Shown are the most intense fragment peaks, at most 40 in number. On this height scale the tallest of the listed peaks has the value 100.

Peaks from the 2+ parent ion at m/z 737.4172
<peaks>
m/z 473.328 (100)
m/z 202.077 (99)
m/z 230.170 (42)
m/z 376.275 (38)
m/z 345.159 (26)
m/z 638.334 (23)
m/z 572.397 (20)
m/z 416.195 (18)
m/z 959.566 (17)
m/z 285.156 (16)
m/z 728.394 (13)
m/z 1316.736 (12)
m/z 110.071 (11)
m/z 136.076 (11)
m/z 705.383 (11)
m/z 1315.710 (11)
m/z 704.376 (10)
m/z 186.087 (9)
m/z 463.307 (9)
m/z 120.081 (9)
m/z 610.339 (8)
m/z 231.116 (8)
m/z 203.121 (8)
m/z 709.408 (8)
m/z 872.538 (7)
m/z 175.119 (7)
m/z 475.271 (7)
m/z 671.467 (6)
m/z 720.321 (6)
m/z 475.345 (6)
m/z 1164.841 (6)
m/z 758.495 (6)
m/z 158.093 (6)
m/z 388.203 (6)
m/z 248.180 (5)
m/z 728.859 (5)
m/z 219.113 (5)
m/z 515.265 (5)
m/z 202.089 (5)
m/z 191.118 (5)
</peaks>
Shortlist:
  MVNAVSNSVVPK(tmt), very high
PTMs: a TMT 6/10/11-plex tag on K12; Chemical formula: C61[13C]4H113N16[15N]O19S; Precursor mass error: -1.7 ppm; Matched intensity: 53%; Bond coverage: 10 of 11
Peak labels:
<peaks>
m/z 473.328 (100) y2+
m/z 202.077 (99) none
m/z 230.170 (42) intact tag
m/z 376.275 (38) y1+
m/z 345.159 (26) b3+
m/z 638.334 (23) none
m/z 572.397 (20) y3+
m/z 416.195 (18) b4+
m/z 959.566 (17) y7+
m/z 285.156 (16) internal-VNA
m/z 728.394 (13) none
m/z 1316.736 (12) none
m/z 110.071 (11) none
m/z 136.076 (11) none
m/z 705.383 (11) none
m/z 1315.710 (11) none
m/z 704.376 (10) none
m/z 186.087 (9) internal-NA
m/z 463.307 (9) none
m/z 120.081 (9) none
m/z 610.339 (8) none
m/z 231.116 (8) b2+
m/z 203.121 (8) a2+
m/z 709.408 (8) none
m/z 872.538 (7) y6+
m/z 175.119 (7) none
m/z 475.271 (7) none
m/z 671.467 (6) y4+
m/z 720.321 (6) none
m/z 475.345 (6) none
m/z 1164.841 (6) none
m/z 758.495 (6) y5+
m/z 158.093 (6) internal-NA-CO
m/z 388.203 (6) a4+
m/z 248.180 (5) none
m/z 728.859 (5) none
m/z 219.113 (5) none
m/z 515.265 (5) b5+
m/z 202.089 (5) none
m/z 191.118 (5) none
</peaks>

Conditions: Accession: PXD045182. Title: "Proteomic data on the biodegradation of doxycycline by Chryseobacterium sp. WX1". Source species: Chryseobacterium sp. P567. Cells lysed in 8 M urea/1% SDS with sonication, BCA quantified, reduced, alkylated, digested; peptides TMT-labelled, pooled, fractionated by high-pH C18 UPLC; fractions analysed on Orbitrap Exploris 480. Recorded for this sample: strain: WX1; material: cells; time: 24 h; medium: doxycycline degradation medium. Protein cleavage by trypsin. How were the spectra acquired? On Orbitrap Exploris 480, using HCD.